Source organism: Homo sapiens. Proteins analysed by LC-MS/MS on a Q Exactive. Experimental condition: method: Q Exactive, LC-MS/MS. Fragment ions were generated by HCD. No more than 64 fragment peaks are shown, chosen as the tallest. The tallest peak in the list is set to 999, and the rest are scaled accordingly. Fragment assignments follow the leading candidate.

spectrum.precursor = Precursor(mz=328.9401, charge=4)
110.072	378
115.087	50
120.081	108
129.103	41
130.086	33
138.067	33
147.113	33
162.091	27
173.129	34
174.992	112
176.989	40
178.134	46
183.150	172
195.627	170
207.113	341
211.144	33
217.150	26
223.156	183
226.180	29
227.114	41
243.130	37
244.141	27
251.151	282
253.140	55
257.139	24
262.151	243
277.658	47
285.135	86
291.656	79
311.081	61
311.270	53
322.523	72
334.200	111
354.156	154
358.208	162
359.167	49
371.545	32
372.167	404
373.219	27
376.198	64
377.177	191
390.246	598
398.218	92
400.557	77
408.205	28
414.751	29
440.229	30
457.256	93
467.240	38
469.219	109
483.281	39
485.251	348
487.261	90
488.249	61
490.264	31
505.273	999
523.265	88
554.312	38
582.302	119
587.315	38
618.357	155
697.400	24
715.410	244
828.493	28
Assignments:
| m/z | ion |
|---|---|
| 110.072 | imm H |
| 120.081 | imm F |
| 129.103 | y_1-H2O |
| 130.086 | y_1-NH3 |
| 147.113 | y_1 |
| 173.129 | a_2 |
| 183.150 | int(LP-CO) |
| 195.627 | y_3(2+) |
| 211.144 | int(LP) |
| 223.156 | int(HL-CO) |
| 243.130 | b_4(2+) |
| 244.141 | int(SR) |
| 251.151 | int(HL) |
| 253.140 | y_4(2+) |
| 257.139 | int(FH-CO) |
| 285.135 | int(FH) |
| 322.523 | y_8(3+) |
| 354.156 | int(SFH-H2O) |
| 358.208 | y_6(2+) |
| 359.167 | int(N[+0.9840]SR) |
| 371.545 | y_9(3+) |
| 372.167 | int(SFH) |
| 373.219 | y_3-NH3 |
| 390.246 | y_3 |
| 398.218 | int(FHL) |
| 400.557 | y_10(3+) |
| 414.751 | y_7(2+) |
| 457.256 | a_4 |
| 467.240 | b_4-H2O |
| 483.281 | y_8(2+) |
| 485.251 | b_4 |
| 487.261 | y_4-H2O |
| 488.249 | y_4-NH3 |
| 505.273 | y_4 |
| 618.357 | y_5 |
| 697.400 | y_6-H2O |
| 715.410 | y_6 |
| 828.493 | y_7 |
Hits:
1) ISFHLPIN[+0.9840]SRK | confident, 99%
Calculated monoisotopic mass: 1311.7299 Da
Precursor error: +1.0 ppm
Explained intensity: 73%
Bond coverage: 9 of 10
From protein: Transmembrane emp24 domain-containing protein 10 (TMED10, P49755)
Taxon: Homo sapiens